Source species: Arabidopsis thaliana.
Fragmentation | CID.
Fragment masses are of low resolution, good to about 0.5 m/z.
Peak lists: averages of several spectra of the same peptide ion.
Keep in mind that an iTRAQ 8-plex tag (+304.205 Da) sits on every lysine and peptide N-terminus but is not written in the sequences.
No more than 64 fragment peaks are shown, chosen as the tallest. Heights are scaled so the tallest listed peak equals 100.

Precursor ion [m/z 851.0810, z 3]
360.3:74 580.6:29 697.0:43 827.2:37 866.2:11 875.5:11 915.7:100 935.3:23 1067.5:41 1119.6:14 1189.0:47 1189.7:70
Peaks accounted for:
y3 +GQR	360.3
y15^2	697.0
b8^2	580.6
b22^2	1189.0
y9-NH3	875.5
y12-H2O	1119.6
b16-H2O^2	915.7
Likeliest peptide: QSVNPNQSGPTASSSTGTGEGQR (confidence 0.60)